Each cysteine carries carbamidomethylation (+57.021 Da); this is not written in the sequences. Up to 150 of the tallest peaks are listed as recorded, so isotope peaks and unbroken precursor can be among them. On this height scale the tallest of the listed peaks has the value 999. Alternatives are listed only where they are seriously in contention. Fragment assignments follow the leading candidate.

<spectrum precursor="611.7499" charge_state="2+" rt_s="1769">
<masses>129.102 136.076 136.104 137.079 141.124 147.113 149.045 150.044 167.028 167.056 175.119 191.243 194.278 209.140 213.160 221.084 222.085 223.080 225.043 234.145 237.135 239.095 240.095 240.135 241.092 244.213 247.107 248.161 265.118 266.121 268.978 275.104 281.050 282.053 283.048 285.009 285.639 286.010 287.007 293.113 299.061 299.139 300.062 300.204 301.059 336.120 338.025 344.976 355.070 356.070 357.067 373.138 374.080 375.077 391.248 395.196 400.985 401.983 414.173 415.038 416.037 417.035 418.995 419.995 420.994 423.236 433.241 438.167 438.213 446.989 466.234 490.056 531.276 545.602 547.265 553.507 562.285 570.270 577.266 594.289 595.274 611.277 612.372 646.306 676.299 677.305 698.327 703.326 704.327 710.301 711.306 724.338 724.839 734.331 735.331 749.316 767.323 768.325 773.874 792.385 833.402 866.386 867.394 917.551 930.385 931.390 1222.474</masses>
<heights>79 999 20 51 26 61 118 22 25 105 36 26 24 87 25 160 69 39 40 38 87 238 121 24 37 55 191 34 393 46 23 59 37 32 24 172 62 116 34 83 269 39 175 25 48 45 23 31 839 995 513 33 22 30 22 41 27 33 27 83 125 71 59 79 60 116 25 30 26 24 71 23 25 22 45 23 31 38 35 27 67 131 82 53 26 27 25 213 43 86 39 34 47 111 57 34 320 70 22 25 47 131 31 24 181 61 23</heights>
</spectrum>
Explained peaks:
m/z 147.113: y1 +K
m/z 248.161: y2 +T
m/z 395.196: y3 +M[Oxidation]
m/z 466.234: y4 +A
m/z 595.274: y5 +E
m/z 710.301: y6 +D
m/z 767.323: y7 +G
m/z 930.385: y8 +Y
m/z 293.113: b2 +EY
m/z 129.102: y1-H2O
m/z 531.276: y5-CH4SO
m/z 577.266: y5-H2O
m/z 646.306: y6-CH4SO
m/z 703.326: y7-CH4SO
m/z 749.316: y7-H2O
m/z 866.386: y8-CH4SO
m/z 275.104: b2-H2O
m/z 438.167: b3-H2O
m/z 265.118: a2
m/z 336.120: YGD internal
m/z 373.138: GDEA internal
m/z 136.076: immonium Y
m/z 137.079: immonium Y iso1
m/z 266.121: a2 iso1
m/z 704.327: y7-CH4SO iso1
m/z 711.306: y6 iso1
m/z 768.325: y7 iso1
m/z 867.394: y8-CH4SO iso1
m/z 931.390: y8 iso1
Call: EYYGDEAM[Oxidation]TK (confidence 99%)
PTMs: oxidation on M8
Theoretical neutral mass: 1221.4860 Da
Matched intensity: 33%
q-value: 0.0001
Protein: Long-chain-fatty-acid--CoA ligase, putative (EHI_153720, C4LSF2)
Position in protein: 470-479
Protein's organism: Entamoeba histolytica

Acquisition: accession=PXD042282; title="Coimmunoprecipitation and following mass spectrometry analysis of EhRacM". Sample organism: Entamoeba histolytica HM-1:IMSS. DSP crosslinking, anti-HA agarose immunoprecipitation, HA-peptide elution; SP3 cleanup, reduction/alkylation, on-bead trypsin digestion; nanoLC C18 reverse-phase, Orbitrap Fusion Lumos DDA with HCD; Mascot/Scaffold search. Experimental condition: strain: HM-1:IMSS; material: trophozoites; genotype: HA-EhRacM overexpression; treatment: DSP crosslinking; medium: BIS medium; extract: anti-HA co-immunoprecipitation eluate. Enzyme used for proteolysis: trypsin. Measured on Orbitrap Fusion Lumos.